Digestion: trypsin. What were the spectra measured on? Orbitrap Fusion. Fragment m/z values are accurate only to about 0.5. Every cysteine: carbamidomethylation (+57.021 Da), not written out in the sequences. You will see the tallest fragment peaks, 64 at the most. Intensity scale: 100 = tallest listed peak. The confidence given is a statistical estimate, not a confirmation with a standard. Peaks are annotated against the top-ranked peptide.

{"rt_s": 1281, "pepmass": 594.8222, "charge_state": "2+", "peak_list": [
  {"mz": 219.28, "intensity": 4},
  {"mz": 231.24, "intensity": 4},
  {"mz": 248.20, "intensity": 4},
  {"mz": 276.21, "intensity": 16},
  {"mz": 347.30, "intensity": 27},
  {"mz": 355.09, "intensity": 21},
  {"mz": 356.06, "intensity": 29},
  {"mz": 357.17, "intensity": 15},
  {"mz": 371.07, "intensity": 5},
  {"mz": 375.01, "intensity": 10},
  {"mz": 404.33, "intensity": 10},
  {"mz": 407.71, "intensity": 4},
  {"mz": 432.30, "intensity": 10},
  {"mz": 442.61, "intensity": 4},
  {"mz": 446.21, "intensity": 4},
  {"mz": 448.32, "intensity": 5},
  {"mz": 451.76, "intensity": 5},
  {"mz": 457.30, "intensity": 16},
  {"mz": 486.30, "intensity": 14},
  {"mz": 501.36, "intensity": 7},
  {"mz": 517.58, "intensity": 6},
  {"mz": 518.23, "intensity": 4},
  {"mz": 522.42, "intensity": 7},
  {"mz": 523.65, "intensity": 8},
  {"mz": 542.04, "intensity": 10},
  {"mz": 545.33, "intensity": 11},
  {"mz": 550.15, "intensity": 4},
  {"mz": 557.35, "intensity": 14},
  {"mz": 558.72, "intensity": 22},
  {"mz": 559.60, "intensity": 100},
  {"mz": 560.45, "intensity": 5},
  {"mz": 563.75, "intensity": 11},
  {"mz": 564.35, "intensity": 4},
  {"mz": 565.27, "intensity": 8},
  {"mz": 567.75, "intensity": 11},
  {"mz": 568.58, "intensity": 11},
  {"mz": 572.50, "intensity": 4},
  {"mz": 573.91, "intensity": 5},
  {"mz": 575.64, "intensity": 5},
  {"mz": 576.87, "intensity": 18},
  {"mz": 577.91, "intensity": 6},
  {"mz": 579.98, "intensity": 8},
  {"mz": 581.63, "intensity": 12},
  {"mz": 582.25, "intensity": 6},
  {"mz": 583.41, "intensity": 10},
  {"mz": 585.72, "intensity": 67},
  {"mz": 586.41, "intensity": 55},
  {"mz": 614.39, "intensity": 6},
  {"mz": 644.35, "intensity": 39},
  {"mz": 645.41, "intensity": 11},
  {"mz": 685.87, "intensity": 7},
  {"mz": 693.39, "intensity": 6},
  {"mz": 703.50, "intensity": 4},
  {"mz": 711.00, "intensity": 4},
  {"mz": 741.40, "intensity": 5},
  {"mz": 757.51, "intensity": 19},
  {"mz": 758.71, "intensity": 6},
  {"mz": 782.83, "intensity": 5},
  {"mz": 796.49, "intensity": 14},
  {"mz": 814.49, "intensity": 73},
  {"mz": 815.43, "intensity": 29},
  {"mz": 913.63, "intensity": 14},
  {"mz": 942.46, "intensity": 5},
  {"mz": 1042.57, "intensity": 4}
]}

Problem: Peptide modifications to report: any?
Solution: No, nothing to report.

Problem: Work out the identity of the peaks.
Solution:
486.30	y4
557.35	y5
644.35	y6
757.51	y7
814.49	y8
913.63	y9
457.30	y9^2
559.60	y11^2
276.21	b3
432.30	b5
545.33	b6
703.50	b8
231.24	y2-NH3
796.49	y8-H2O
614.39	b7-H2O
347.30	a4
404.33	a5
585.72	p-H2O^2
645.41	y6+i
758.71	y7+i
815.43	y8+i

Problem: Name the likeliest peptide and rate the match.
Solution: AGFVGLSATHTK
Estimated confidence: 99%
Alternative assignments: nothing close

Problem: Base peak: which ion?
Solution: m/z 559.60 is labelled y11^2, which refers to the last 11 residues (GFVGLSATHTK), charge 2+.

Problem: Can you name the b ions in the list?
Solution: b3, b5, b6 and b8.

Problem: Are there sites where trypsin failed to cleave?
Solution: The peptide contains none.